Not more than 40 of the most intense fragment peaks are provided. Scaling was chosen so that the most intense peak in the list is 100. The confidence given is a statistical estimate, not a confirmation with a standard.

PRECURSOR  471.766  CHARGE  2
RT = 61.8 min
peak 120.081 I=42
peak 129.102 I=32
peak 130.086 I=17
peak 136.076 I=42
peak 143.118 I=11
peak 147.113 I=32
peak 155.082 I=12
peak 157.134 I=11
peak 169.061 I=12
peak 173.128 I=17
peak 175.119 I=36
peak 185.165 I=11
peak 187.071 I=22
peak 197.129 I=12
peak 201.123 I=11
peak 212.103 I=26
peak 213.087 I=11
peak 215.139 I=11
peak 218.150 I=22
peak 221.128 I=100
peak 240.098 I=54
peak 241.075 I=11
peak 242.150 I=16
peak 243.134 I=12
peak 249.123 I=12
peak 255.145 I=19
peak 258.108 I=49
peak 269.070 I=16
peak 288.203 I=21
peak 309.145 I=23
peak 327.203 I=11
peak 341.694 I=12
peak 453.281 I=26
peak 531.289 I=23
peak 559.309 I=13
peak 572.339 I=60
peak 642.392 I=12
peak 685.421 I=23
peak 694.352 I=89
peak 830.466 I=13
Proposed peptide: [+42.0106]-GSAITGPVAK (confidence 85%); else something unlisted (confidence 15%)
Modified residues: acetylation on the N-terminus; Calculated monoisotopic mass: 941.5182 Da; Protein: Large ribosomal subunit protein uL14 (RPL23, P62829); Observed mass: 941.517 Da; Residues whose order the peaks leave open: G1-S2, T5-V8
Annotation:
peak 120.081 I=42 "?"
peak 129.102 I=32 "y1-H2O"
peak 130.086 I=17 "y1-NH3"
peak 136.076 I=42 "?"
peak 143.118 I=11 "?"
peak 147.113 I=32 "y1"
peak 155.082 I=12 "?"
peak 157.134 I=11 "?"
peak 169.061 I=12 "b2-H2O"
peak 173.128 I=17 "?"
peak 175.119 I=36 "?"
peak 185.165 I=11 "?"
peak 187.071 I=22 "b2"
peak 197.129 I=12 "?"
peak 201.123 I=11 "y2-NH3"
peak 212.103 I=26 "?"
peak 213.087 I=11 "?"
peak 215.139 I=11 "?"
peak 218.150 I=22 "y2"
peak 221.128 I=100 "?"
peak 240.098 I=54 "b3-H2O"
peak 241.075 I=11 "?"
peak 242.150 I=16 "?"
peak 243.134 I=12 "?"
peak 249.123 I=12 "?"
peak 255.145 I=19 "?"
peak 258.108 I=49 "b3"
peak 269.070 I=16 "?"
peak 288.203 I=21 "?"
peak 309.145 I=23 "?"
peak 327.203 I=11 "?"
peak 341.694 I=12 "?"
peak 453.281 I=26 "?"
peak 531.289 I=23 "?"
peak 559.309 I=13 "?"
peak 572.339 I=60 "y6"
peak 642.392 I=12 "?"
peak 685.421 I=23 "y7"
peak 694.352 I=89 "?"
peak 830.466 I=13 "?"

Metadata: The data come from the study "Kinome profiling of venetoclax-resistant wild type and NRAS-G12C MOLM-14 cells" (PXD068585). Sample source (organism): Homo sapiens. Sample conditions: strain: MOLM-14; material: cells; genotype: NRAS G12C; extract: multiplexed kinase inhibitor bead enrichment. Digestion of the proteins employed trypsin. Instrument and fragmentation method: Q Exactive HF, HCD.